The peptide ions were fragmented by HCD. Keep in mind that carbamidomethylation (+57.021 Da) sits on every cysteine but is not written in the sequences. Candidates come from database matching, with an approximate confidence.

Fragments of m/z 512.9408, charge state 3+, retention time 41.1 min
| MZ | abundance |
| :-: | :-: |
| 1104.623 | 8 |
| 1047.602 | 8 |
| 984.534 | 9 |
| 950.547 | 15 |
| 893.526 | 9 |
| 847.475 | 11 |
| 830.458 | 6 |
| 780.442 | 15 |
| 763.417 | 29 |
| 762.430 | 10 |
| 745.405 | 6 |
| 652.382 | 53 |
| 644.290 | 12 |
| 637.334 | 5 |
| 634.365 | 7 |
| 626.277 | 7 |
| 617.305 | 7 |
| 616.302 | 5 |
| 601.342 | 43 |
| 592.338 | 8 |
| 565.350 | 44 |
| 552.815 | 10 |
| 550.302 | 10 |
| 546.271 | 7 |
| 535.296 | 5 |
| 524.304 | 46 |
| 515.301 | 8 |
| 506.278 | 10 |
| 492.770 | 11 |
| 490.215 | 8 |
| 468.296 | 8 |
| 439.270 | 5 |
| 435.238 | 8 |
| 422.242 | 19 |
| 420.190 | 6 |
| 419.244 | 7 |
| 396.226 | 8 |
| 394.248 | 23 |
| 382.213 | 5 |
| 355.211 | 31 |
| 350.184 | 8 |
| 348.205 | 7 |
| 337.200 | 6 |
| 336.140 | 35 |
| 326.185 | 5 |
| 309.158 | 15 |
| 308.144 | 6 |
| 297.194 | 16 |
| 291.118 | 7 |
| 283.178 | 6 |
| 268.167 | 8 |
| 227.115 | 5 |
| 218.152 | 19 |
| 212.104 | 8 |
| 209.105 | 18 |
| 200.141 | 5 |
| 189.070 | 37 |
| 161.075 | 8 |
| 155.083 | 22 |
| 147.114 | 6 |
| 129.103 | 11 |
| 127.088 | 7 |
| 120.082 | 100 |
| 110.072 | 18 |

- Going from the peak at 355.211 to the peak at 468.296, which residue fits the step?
  A gap of 113.085 fits leucine or isoleucine (L/I), residue mass 113.084.

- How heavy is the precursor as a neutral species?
  The expression (m/z − 1.00728) × 3 evaluates to 1535.801 Da.

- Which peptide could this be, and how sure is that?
  MGFPGPGLQSPLHAK
Confidence: 0.99
Lower-ranked matches: none close

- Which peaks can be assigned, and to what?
  110.07,immonium H
120.08,immonium F
127.09,internal PG-CO
129.10,y_1-H2O
147.11,y_1
155.08,internal PG
161.08,a_2
189.07,b_2
200.14,y_2-H2O
209.11,internal HA
212.10,internal GPG
218.15,y_2
268.17,internal PGL
283.18,y_5++
308.14,a_3
309.16,internal PGPG
336.14,b_3
337.20,y_3-H2O
348.21,internal PLH
355.21,y_3
382.21,y_7-NH3++
396.23,internal PGLQ
419.24,internal PLHA
422.24,internal PGPGL
435.24,internal SPLH
468.30,y_4
490.22,b_5
515.30,y_10-H2O++
524.30,y_10++
550.30,internal PGPGLQ
552.82,y_11++
565.35,y_5
592.34,y_12-H2O++
601.34,y_12++
626.28,b_7-H2O
644.29,b_7
652.38,y_6
762.43,y_7-H2O
763.42,y_7-NH3
780.44,y_7
893.53,y_8
950.55,y_9
1047.60,y_10
1104.62,y_11

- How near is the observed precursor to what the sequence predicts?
  Theoretical m/z 512.9379; mass error +5.7 ppm.